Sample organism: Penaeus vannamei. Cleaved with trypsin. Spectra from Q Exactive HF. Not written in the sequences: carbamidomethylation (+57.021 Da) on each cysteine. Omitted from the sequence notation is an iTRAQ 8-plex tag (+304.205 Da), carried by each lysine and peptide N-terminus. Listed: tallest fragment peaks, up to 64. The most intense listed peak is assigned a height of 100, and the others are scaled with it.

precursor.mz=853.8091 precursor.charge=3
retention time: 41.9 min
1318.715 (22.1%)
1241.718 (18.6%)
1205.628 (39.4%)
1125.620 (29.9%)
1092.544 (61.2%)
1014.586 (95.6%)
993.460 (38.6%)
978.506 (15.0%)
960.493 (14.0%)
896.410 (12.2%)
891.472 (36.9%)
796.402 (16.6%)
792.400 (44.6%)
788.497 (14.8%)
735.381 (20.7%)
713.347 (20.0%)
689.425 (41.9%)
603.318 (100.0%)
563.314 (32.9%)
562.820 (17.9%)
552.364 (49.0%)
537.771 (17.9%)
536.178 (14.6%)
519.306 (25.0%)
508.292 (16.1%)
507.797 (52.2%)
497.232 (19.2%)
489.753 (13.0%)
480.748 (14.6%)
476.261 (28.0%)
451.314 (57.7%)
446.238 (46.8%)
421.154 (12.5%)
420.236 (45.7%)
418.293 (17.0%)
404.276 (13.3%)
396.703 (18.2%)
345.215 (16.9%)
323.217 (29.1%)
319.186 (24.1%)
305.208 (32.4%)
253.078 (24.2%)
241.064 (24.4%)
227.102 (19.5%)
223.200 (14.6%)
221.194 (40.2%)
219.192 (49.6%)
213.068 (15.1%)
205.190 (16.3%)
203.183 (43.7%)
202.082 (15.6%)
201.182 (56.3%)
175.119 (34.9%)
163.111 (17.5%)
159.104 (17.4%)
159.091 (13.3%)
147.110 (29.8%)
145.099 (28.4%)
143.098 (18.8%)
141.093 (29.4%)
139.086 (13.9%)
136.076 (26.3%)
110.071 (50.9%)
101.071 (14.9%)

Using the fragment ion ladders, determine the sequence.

Neutral precursor mass: 2558.405 Da, from m/z 853.8091 at charge 3+.

y series | from C-terminus | start H2O + H+ (19.018):
y1 451.314: +432.296 = K(+304.21)
y2 552.364: +101.050 = T
y3 689.425: +137.061 = H
y4 788.497: +99.072 = V
y6 1014.586: +226.089 = a gap that may be E + P (this step gives no order)
y8 1241.718: +227.132 = a gap that may be A + R, or L/I + N, or Q + V (this step gives no order)
Interval from the last y ion to the full peptide (MH+): 1317.69 = residues left unassigned

b series, read from the N-terminus, starting from a proton (1.007):
b1 420.236: +419.229 = D with the terminal +304.21
b2 519.306: +99.070 = V
b4 735.381: +216.075 = a gap that may be D + T, or E + S (this step gives no order)
b5 792.400: +57.019 = G
b6 891.472: +99.072 = V
b7 978.506: +87.034 = S
b8 1092.544: +114.038 = N
b9 1205.628: +113.084 = L/I
b10 1318.715: +113.087 = L/I

Partial sequence: DV<216.075>GVSNLL<227.132><226.089>VHTK. Leu and Ile weigh the same, so both are written L.

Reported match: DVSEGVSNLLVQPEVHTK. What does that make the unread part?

Gap 216.075 -> SE (216.075)
Gap 227.132 -> VQ (227.127)
Gap 226.089 -> PE (226.095)
Calculated mass 2558.417 Da; observed 2558.405 Da.

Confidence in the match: 99%
Peaks accounted for:
1014.586 y6
1092.544 b8
451.314 y1
507.797 y6++
110.071 H immonium
552.364 y2
420.236 b1
792.400 b5
689.425 y3
1205.628 b9
891.472 b6
563.314 y7-NH3++
1125.620 y7-NH3
519.306 b2
1318.715 b10
735.381 b4
227.102 internal-PE
1241.718 y8
562.820 y7-H2O++
345.215 y3++
202.082 internal-SN
978.506 b7
101.071 Q immonium
788.497 y4
960.493 b7-H2O